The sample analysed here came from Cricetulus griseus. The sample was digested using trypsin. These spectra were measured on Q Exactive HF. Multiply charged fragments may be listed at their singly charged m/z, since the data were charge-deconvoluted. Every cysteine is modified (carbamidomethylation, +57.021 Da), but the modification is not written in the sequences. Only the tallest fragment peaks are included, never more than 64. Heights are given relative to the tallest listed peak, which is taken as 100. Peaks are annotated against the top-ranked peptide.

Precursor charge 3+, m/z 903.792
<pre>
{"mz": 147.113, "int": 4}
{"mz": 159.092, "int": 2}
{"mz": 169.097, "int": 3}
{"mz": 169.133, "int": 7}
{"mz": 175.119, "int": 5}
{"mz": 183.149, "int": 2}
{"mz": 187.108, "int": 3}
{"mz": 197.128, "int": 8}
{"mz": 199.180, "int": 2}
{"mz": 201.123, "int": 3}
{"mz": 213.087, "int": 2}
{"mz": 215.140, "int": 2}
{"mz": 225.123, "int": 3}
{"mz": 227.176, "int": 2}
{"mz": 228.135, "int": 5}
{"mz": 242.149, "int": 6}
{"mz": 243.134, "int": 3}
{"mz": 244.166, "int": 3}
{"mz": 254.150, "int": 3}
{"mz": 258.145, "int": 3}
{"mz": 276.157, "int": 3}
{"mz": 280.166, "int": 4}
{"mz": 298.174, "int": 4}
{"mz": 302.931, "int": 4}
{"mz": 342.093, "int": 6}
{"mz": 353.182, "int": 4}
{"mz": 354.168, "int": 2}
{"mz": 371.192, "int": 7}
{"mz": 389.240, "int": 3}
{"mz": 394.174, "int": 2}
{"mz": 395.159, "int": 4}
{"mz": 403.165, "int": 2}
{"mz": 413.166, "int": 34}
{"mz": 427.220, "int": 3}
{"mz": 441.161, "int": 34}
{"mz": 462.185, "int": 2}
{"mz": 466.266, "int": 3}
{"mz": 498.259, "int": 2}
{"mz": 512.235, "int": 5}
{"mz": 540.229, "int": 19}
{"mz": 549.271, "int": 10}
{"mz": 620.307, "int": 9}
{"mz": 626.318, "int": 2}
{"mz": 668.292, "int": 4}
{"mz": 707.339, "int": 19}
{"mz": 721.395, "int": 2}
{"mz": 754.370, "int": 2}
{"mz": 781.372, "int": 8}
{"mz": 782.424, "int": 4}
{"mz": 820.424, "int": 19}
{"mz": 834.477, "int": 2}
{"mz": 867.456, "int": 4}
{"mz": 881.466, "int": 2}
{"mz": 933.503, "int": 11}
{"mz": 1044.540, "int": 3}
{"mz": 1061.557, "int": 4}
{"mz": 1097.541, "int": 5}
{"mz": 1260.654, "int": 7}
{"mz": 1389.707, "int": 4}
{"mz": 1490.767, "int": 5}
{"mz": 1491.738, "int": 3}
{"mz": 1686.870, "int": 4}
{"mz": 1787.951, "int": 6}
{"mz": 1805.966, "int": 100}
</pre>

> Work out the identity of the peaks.
147.113 (y1) | 258.145 (y2-H2O) | 276.157 (y2) | 280.166 (internal PVT-H2O) | 298.174 (internal PVT) | 342.093 (b3) | 353.182 (internal QLE-H2O) | 371.192 (internal QLE) | 389.240 (y3) | 403.165 (internal CLE) | 413.166 (a4) | 427.220 (internal PVTE) | 441.161 (b4) | 498.259 (internal PVTEA) | 512.235 (a5) | 540.229 (b5) | 549.271 (y4) | 620.307 (y5) | 626.318 (internal PVTEAQ) | 668.292 (b6) | 707.339 (y6) | 781.372 (b7) | 820.424 (y7) | 933.503 (y8) | 1044.540 (y9-NH3) | 1061.557 (y9) | 1260.654 (y11) | 1389.707 (y12) | 1686.870 (y15)

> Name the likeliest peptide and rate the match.
- [-17.0265]-QDDVVQLELPVTEAQQLLSACLEK (0.99)

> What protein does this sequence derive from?
Dual E2 ubiquitin-conjugating enzyme/E3 ubiquitin-protein ligase BIRC6 (Birc6, A0A9J7GBH6), residues 168 to 191.

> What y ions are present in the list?
y1, y2, y3, y4, y5, y6, y7, y8, y9, y11, y12 and y15.

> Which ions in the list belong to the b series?
b3, b4, b5, b6 and b7.